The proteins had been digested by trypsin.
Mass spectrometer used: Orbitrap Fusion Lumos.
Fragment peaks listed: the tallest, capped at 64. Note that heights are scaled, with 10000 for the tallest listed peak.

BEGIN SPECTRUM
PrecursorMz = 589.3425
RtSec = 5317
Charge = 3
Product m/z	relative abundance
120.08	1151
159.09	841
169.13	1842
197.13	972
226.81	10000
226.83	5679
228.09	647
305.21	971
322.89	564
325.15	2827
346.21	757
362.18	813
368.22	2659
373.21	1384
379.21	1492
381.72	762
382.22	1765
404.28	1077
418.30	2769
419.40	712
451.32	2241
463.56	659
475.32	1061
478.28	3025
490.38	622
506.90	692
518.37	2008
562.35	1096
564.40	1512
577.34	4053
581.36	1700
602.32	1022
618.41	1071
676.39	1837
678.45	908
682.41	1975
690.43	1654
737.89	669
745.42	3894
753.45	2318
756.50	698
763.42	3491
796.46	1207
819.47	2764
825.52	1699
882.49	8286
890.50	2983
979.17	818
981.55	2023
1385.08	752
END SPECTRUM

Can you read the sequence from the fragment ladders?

Precursor at m/z 589.3425 and 3+, hence neutral mass 1765.006 Da.

Series: y; read from: C-terminus; start: water plus a proton (19.018):
y 379.21: +360.19 = a stretch that the mass alone does not identify
y 478.28: +99.07 = V
y 577.34: +99.06 = V
y 690.43: +113.09 = L/I
y 819.47: +129.04 = E
y 890.50: +71.03 = A
Going from the last y ion to the whole peptide (MH+): 875.51 = a stretch that the mass alone does not identify

b series, N-terminal residue first, counted from a proton (1.007):
b1 418.30: +417.29 = L/I with the terminal +304.21
b2 475.32: +57.02 = G
b3 562.35: +87.03 = S
b4 676.39: +114.04 = N
b5 763.42: +87.03 = S

Across the two ladders, b 763.42 to the complement of y 890.50: 113.10 = L/I

What the steps support is [+304.2071]-LGSNSLAELVV[gap 360.19]; they leave the rest open. Mass does not tell L from I, so L stands for either.

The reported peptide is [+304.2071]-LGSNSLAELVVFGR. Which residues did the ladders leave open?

The gap of 360.19 is FGR, calculated 360.191.
Calculated mass 1765.006 Da; observed 1765.006 Da.

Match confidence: almost certain
What each peak is: y3 = 379.21, y4 = 478.28, y5 = 577.34, y6 = 690.43, y7 = 819.47, y8 = 890.50, b1 = 418.30, b2 = 475.32, b3 = 562.35, b4 = 676.39, b5 = 763.42, y3-17 = 362.18, b5-18 = 745.42, VVF internal = 346.21, immonium F = 120.08, whole tag = 305.21